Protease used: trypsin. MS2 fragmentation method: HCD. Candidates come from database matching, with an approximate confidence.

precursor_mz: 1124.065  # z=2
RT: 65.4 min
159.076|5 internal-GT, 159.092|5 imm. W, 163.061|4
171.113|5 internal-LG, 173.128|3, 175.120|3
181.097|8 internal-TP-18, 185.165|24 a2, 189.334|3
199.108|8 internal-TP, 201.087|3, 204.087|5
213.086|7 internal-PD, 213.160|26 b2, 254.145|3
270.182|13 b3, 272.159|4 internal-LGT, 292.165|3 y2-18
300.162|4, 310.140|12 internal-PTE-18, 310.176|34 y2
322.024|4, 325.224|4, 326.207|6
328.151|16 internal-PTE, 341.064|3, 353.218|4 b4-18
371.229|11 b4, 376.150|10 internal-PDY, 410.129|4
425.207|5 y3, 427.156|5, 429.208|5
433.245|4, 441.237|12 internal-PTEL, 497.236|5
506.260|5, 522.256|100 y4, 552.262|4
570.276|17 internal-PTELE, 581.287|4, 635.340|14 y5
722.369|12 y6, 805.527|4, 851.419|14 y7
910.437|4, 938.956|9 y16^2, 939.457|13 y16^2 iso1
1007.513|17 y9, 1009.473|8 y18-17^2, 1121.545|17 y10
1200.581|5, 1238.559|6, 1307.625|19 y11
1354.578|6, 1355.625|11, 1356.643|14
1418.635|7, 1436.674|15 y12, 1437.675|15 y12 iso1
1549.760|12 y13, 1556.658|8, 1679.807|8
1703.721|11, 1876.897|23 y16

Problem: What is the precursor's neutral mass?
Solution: Applying (m/z − 1.00728) × 2 yields 2246.115 Da.

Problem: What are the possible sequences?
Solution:
  VLGTPTELEWNGVESLPDYK (near certain)

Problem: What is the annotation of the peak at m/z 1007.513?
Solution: The peak at m/z 1007.513 is y9: the last 9 residues (GVESLPDYK), charge 1+.

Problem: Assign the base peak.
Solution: The identity of the m/z 522.256 peak is y4: the last 4 residues (PDYK), charge 1+.

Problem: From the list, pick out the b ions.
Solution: b2, b3 and b4.